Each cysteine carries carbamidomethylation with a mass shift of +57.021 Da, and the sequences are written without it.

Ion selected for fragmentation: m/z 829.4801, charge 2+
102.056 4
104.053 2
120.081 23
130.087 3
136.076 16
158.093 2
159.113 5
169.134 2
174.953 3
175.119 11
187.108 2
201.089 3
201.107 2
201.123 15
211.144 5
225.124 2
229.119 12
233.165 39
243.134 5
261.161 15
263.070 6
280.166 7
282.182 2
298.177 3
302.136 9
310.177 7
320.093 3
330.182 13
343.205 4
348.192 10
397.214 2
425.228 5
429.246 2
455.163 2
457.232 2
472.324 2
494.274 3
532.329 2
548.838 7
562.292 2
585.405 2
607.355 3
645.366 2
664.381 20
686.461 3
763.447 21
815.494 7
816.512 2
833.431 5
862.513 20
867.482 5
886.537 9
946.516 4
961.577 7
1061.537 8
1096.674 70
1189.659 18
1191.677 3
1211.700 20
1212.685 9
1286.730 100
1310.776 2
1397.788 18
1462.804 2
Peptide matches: {"FISVDPLAETLALLR": "firm"}
PTMs: none | Formula: C77H128N18O22 | Monoisotopic mass: 1656.9451 Da | Mass error: +0.4 ppm | Backbone bonds with an ion: 10 of 14
Explained peaks: 1096.674 y10; 233.165 a2; 120.081 immonium F; 1211.700 y11; 1397.788 y13; 261.161 b2; 201.123 internal-IS; 330.182 b3-H2O; 175.119 y1; 348.192 b3; 886.537 y8; 302.136 internal-SVD; 548.838 y10²⁺; 815.494 y7; 159.113 internal-SV-CO; 211.144 internal-PL; 102.056 immonium E; 686.461 y6; 201.089 internal-AE; 187.108 internal-SV; 1310.776 y12; 282.182 internal-PLA; 585.405 y5; 472.324 y4; 429.246 b4-H2O; 562.292 b5; 158.093 y1-NH3

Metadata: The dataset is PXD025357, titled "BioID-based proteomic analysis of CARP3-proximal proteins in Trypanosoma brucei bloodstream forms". The biological material was derived from Trypanosoma brucei. Conditions of this sample: material: cells; time: bloodstream form. Digestion enzyme: trypsin. MS used: Q Exactive. Processing: isotope clusters collapsed and converted to charge 1; other peaks left as measured.